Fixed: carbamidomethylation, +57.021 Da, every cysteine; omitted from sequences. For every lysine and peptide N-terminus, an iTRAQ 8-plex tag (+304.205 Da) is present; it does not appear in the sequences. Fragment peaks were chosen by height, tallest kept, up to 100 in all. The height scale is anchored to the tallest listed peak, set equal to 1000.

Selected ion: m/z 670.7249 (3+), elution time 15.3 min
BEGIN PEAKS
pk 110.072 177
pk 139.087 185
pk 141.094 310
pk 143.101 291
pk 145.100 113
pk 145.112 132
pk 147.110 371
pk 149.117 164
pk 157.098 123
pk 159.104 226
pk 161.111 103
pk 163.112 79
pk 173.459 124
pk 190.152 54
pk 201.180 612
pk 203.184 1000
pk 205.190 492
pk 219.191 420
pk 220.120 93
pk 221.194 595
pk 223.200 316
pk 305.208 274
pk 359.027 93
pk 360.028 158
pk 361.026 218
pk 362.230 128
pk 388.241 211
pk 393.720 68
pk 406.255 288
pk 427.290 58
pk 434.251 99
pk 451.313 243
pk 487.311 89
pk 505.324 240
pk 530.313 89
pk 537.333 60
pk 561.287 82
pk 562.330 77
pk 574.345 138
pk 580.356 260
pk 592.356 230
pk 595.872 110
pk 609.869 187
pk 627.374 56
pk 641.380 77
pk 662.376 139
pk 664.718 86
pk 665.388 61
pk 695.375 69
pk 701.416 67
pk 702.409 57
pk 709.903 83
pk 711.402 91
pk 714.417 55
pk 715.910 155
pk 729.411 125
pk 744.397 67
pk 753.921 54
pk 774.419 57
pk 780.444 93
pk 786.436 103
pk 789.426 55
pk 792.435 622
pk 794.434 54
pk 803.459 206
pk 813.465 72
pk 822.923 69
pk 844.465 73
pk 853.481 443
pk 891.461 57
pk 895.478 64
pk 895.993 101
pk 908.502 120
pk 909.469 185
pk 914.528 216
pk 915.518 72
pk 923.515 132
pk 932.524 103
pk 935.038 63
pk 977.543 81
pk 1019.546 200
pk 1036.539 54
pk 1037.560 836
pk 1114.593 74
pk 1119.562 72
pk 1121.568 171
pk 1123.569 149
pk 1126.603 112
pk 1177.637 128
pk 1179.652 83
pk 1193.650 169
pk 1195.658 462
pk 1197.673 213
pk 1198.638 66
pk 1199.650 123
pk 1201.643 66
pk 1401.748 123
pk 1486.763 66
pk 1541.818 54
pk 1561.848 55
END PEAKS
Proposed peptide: TVSHGKPDEK [99%]
Mods: only the fixed ones
Elemental formula: C67[13C]21H148N23[15N]3O26
Theoretical neutral mass: 2009.1674 Da
Precursor mass error: -7.2 ppm
Share of listed intensity explained: 24%
From protein: Triadin (TRDN, A0A4X1TLS9)
Stretches of unproven order: none
Peak assignments:
110.07 imm H
305.21 tag ion
393.72 b5^2+
406.26 b1
451.31 y1
487.31 b2-H2O
505.32 b2
574.35 b3-H2O
580.36 y2
592.36 b3
609.87 b6^2+
641.38 y6^2+
664.72 prec-H2O^3+
695.38 y3
701.42 a4
709.90 y7^2+
711.40 b4-H2O
714.42 internal SHGK
715.91 b8^2+
729.41 b4
774.42 y4-H2O
780.44 b9^2+
786.44 b5
792.44 y4
794.43 y9-NH3^2+
1541.82 b9-H2O

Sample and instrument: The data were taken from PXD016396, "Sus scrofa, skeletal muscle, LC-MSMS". Sample organism: Sus scrofa domesticus. The sample: run type: fraction series; strain: Duroc x Landrace x Large White crossbred; material: longissimus dorsi skeletal muscle; multiplexed diets: control (1.31% lysine), lysine deficiency (0.83% lysine), lysine rescue, pooled reference; fraction: 8. Proteolysis: trypsin. The spectra come from Orbitrap Fusion, and fragmentation was by HCD.